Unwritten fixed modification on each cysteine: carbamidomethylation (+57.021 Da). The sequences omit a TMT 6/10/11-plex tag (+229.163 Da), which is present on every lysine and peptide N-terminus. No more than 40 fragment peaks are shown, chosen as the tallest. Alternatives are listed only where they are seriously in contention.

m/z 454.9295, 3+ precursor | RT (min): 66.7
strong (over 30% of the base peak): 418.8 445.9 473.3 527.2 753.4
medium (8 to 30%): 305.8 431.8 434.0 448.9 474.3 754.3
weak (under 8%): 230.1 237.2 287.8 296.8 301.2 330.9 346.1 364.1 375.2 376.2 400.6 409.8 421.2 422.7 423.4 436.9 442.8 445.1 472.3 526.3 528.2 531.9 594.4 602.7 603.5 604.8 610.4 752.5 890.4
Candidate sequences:
* APEPEHPK [99%]
Mods: only the fixed ones
Theoretical neutral mass: 1361.7709 Da
Mass error: -3.1 ppm
Intensity explained: 77%
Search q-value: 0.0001
Taxon: Rattus norvegicus
Termini: one end was not made by the enzyme
Ions assigned: {"y1 +K": 376.2, "y2 +P": 473.3, "y2++": 237.2, "y3 +H": 610.4, "y3++": 305.8, "y5++ +PE": 418.8, "y7++ +PE": 531.9, "b1 +A": 301.2, "b3 +PE": 527.2, "b5 +PE": 753.4, "b6 +H": 890.4, "b6++": 445.9, "y5-H2O++": 409.8, "p-H2O+++": 448.9, "y2 isotope": 474.3, "b3 isotope": 528.2, "b5 isotope": 754.3}

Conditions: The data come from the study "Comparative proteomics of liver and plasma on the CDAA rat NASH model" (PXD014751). This sample is of Rattus norvegicus origin. The sample: strain: Han Wistar (RjHan:WI); time: 12 weeks on diet; diet: CDAA and CSAA animals mixed in one TMT plex. The enzyme used for digestion was trypsin. Fragmentation was carried out by CID, with Orbitrap Fusion Lumos as the instrument. Fragment m/z values are accurate only to about 0.5.